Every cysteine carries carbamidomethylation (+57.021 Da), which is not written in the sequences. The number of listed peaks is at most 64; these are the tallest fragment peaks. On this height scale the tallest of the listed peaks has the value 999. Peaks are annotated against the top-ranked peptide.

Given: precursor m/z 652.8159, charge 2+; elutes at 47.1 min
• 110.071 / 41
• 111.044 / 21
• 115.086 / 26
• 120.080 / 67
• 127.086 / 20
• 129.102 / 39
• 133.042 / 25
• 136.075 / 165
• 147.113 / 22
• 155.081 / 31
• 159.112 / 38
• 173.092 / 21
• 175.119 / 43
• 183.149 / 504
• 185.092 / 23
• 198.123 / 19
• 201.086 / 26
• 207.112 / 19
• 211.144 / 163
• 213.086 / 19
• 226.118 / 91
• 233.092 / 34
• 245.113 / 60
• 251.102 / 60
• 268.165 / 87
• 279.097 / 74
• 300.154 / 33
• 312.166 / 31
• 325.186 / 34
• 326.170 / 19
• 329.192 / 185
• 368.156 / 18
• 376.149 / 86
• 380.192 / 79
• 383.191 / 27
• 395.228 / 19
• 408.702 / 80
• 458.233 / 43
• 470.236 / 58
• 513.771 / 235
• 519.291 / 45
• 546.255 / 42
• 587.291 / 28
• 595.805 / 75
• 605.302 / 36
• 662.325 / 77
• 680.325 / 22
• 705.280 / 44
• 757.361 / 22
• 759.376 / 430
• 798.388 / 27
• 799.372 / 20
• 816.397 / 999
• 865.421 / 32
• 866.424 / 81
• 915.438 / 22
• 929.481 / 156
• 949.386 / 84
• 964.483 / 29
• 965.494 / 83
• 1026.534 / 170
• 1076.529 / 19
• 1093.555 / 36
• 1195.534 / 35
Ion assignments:
y_1	175.119
y_3	329.192
y_4	458.233
y_5	605.302
y_6	662.325
y_7	759.376
y_7²⁺	380.192
y_8	816.397
y_8²⁺	408.702
y_9	929.481
y_10	1026.534
y_10²⁺	513.771
b_2	279.097
b_3	376.149
b_5	546.255
y_3-NH3	312.166
y_5-H2O	587.291
y_8-H2O	798.388
y_8-NH3	799.372
a_2	251.102
int. GP-CO	127.086
int. GP	155.081
int. PI-CO	183.149
int. DP-CO	185.092
int. PI	211.144
int. DP	213.086
int. PIG	268.165
int. IGPG	325.186
int. DPI	326.170
int. DPIG	383.191
imm(F)	120.080
imm(Y)	136.075
Candidates: {"YDPIGPGFEPGR": "very high, 99%"}
Formula: C60H85N15O18
Monoisotopic mass: 1303.6197 Da
Mass error: -1.9 ppm
Cleavages seen: 9 of 11
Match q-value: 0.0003
Residues the ladder does not order: Y1-D2, P10-G11

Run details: The sample: organism: Brassica napus; material: rapeseed protein isolate; extract: alkaline extraction, acid precipitation, soluble at pH 7.2, ultrafiltration 3 kDa. Proteolysis: trypsin. Data were collected with HCD fragmentation on Orbitrap Exploris 480.